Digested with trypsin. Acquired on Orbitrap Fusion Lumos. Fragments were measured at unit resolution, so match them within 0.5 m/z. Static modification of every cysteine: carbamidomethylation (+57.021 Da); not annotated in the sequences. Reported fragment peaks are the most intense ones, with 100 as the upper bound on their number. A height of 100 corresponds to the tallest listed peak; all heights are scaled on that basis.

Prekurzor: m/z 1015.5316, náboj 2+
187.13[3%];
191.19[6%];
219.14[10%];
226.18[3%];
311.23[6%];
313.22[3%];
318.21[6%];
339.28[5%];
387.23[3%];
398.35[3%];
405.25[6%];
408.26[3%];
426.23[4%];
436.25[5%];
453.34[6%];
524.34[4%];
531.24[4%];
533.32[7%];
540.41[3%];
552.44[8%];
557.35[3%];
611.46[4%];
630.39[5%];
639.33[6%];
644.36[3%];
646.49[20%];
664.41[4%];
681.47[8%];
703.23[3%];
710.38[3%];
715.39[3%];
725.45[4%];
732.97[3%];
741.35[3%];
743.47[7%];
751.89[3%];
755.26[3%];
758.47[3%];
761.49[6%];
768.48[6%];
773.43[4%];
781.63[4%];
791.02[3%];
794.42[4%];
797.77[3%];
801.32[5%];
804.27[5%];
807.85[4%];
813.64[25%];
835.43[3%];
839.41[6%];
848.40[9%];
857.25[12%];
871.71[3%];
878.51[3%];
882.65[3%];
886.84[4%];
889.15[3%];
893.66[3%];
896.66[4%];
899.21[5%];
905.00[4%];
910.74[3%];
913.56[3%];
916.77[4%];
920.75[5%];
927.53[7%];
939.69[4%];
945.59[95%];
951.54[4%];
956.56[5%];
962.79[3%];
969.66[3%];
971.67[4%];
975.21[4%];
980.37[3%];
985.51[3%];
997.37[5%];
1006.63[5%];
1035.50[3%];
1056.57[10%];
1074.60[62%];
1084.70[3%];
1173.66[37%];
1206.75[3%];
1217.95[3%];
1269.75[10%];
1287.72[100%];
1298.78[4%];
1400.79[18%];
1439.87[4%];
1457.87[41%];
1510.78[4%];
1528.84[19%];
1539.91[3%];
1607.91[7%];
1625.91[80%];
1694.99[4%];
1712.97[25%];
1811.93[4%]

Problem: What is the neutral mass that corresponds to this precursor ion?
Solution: The expression (m/z − 1.00728) × 2 evaluates to 2029.049 Da.

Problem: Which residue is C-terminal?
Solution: Arginine, symbol R.

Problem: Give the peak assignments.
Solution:
* 191.19 = a_2
* 219.14 = b_2
* 318.21 = b_3
* 387.23 = b_4-18
* 405.25 = b_4
* 533.32 = y_5
* 630.39 = b_7
* 644.36 = y_12^2+
* 646.49 = y_6
* 715.39 = a_8
* 725.45 = b_8-18
* 761.49 = y_7
* 813.64 = y_16^2+
* 839.41 = b_9-18
* 848.40 = y_8
* 857.25 = y_17^2+
* 927.53 = y_9-18
* 945.59 = y_9
* 956.56 = b_10
* 1006.63 = precursor-18^2+
* 1056.57 = y_10-18
* 1074.60 = y_10
* 1173.66 = y_11
* 1269.75 = b_13
* 1287.72 = y_12
* 1400.79 = y_13
* 1439.87 = y_14-18
* 1457.87 = y_14
* 1510.78 = y_15-18
* 1528.84 = y_15
* 1607.91 = y_16-18
* 1625.91 = y_16
* 1694.99 = y_17-18
* 1712.97 = y_17
* 1811.93 = y_18

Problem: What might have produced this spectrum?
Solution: AFVSPAGINVEPSDISLASR, confident, 99%

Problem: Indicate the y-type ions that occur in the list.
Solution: y5, y6, y7, y8, y9, y10, y11, y12, y13, y14, y15, y16, y17 and y18.

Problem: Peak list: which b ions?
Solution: b2, b3, b4, b7, b10 and b13.

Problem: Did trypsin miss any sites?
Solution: None present.